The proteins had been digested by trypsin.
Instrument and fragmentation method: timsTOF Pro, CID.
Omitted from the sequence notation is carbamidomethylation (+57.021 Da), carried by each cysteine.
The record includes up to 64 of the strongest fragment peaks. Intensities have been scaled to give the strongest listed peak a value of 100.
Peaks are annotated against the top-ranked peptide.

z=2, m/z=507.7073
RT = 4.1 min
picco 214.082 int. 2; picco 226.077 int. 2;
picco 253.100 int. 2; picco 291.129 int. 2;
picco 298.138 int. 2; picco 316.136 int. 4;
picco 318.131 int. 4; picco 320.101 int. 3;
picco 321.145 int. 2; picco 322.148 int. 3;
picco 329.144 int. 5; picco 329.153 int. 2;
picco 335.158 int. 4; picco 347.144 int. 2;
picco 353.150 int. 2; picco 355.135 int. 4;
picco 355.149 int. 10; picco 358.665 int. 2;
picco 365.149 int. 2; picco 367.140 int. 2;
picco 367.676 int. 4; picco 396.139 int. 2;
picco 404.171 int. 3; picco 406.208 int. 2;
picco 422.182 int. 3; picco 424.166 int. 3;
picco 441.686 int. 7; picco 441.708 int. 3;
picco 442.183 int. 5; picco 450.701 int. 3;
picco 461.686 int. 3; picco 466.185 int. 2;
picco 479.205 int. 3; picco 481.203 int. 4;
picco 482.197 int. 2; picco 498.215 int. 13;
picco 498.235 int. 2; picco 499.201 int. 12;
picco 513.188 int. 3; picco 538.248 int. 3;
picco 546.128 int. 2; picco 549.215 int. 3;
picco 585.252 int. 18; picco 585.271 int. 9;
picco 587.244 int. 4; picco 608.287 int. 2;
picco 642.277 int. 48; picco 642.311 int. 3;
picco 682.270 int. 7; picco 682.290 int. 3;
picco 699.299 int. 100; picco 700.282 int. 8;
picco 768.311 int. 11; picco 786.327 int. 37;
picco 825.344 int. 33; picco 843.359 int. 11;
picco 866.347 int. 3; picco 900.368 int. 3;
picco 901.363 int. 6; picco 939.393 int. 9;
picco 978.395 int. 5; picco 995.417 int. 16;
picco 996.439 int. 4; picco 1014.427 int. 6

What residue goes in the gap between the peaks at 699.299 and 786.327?
The gap comes to 87.028. The residue that fits is serine (S), residue mass 87.032.

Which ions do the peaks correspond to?
y2 335.158 | y3 498.215 | y4 585.252 | y5 642.277 | y6 699.299 | y7 786.327 | y8 843.359 | y8++ 422.182 | y9 900.368 | y10++ 479.205 | b5 316.136 | y2-NH3 318.131 | y6-NH3 682.270 | y7-H2O 768.311 | y8-H2O 825.344 | y9-H2O++ 441.686 | y9-NH3++ 442.183 | y10-H2O 939.393 | b6-H2O 355.135 | p-NH3++ 499.201 | int. GGSY 365.149

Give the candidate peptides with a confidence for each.
GGGGSGGSYCR [very high]